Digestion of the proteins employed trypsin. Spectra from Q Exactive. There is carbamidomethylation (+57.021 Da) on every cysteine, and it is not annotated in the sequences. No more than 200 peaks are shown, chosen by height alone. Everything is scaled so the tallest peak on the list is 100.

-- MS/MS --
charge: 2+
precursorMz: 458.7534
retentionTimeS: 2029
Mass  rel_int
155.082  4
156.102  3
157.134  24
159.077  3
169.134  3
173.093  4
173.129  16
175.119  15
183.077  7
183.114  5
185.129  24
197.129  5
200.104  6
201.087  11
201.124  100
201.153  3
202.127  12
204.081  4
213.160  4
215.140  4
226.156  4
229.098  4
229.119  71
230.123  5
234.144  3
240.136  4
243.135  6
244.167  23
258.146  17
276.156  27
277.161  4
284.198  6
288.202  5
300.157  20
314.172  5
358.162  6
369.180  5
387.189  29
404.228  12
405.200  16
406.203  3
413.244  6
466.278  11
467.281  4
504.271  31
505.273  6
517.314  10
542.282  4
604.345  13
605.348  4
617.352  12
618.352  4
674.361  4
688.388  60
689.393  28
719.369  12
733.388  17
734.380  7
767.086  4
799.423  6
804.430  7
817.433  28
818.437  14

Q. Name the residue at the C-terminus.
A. K = lysine.

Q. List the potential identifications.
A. VEAIVEEK
ID confidence: 99%

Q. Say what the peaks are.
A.
157.134: int AI-CO
173.093: int EA-CO
183.077: int EA-H2O
185.129: int AI
201.087: int EA
201.124: a2
202.127: a2 M+1
213.160: int IV
229.119: b2
230.123: b2 M+1
258.146: y2-H2O
276.156: y2
277.161: y2 M+1
284.198: int AIV
300.157: b3
314.172: int EAI
358.162: int VEE
387.189: y3-H2O
405.200: y3
406.203: y3 M+1
413.244: b4
504.271: y4
505.273: y4 M+1
617.352: y5
618.352: y5 M+1
688.388: y6
689.393: y6 M+1
799.423: y7-H2O
817.433: y7
818.437: y7 M+1

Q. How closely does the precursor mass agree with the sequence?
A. Compared with the calculated m/z (458.7529), the error amounts to +1.0 ppm.

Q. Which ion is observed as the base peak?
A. m/z 201.124, ion a2, the first 2 residues (VE), charge 1+, minus CO.